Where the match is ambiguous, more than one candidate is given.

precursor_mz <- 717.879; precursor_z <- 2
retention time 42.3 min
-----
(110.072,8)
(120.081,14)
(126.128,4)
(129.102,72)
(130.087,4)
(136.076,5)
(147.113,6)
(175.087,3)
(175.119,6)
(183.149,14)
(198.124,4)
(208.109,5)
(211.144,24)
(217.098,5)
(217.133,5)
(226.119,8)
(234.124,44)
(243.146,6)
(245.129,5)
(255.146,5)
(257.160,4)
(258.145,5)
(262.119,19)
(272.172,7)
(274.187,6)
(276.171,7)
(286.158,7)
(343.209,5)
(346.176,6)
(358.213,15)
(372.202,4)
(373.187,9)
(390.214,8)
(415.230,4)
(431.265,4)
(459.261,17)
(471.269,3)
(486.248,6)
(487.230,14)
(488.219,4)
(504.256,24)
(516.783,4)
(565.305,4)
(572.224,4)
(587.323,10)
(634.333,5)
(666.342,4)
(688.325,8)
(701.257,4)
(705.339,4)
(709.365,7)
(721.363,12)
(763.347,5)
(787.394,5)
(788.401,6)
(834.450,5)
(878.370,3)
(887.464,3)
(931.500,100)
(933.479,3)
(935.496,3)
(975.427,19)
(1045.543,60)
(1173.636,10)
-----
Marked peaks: y1 (175.12); y2 (272.17); y3 (343.21); y4 (471.27); y5 (634.33); y6 (721.36); y7 (834.45); y8 (931.50); y9 (1045.54); y10 (1173.64); y10 2+ (587.32); b2 (262.12); b3 (390.21); b4 (504.26); y2-NH3 (255.15); b3-H2O (372.20); b3-NH3 (373.19); b4-H2O (486.25); b4-NH3 (487.23); a2 (234.12); parent-NH3 2+ (709.37); int PL-CO (183.15); int PL (211.14); int KN (243.15); int FK (276.17); imm. F (120.08); imm. Y (136.08)
Suggested sequence: NFKNPLSYQAPR
Conf.: near certain, 99%
Could also be: none close
Mods: none; Monoisotopic mass: 1433.7415 Da; Bond coverage: 10 of 11; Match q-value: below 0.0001

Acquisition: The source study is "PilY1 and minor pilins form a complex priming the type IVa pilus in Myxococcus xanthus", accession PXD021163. The sample was prepared from Myxococcus xanthus DK 1622. Sample conditions: strain: DK1622 derivative. The sample was digested using trypsin. The spectra were recorded on Q Exactive.